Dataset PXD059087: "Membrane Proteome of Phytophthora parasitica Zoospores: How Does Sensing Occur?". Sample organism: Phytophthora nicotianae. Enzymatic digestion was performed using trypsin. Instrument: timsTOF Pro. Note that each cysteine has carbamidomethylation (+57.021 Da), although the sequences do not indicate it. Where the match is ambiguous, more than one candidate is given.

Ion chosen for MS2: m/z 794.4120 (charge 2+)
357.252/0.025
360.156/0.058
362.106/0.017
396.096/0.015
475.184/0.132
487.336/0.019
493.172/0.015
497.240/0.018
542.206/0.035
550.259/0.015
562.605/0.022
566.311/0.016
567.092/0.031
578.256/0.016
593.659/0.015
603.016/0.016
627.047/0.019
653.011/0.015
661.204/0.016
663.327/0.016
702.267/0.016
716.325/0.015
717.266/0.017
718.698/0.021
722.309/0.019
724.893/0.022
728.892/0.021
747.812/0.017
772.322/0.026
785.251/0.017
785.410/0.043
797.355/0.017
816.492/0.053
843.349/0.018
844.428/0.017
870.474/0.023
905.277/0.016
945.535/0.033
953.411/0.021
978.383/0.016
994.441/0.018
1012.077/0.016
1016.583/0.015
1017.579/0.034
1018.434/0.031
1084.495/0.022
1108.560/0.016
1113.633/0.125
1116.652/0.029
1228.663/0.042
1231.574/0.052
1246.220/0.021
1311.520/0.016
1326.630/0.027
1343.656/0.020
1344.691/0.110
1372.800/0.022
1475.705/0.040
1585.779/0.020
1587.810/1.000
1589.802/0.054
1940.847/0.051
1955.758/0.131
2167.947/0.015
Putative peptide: LMDDPAEAQLFIPK (confidence 99%)
Molecular formula: C72H114N16O22S
Bond coverage: 8 of 13
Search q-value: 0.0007
Order taken from the database: L1-D3, Q9-L10, I12-K14
Peak assignments: 357.252 = y3, 360.156 = b3, 475.184 = b4, 772.322 = b7, 785.410 = parent-H2O 2+, 816.492 = y7, 843.349 = b8, 945.535 = y8, 953.411 = b9-H2O, 1016.583 = y9, 1084.495 = b10, 1113.633 = y10, 1228.663 = y11, 1231.574 = b11, 1326.630 = b12-H2O, 1587.810 = parent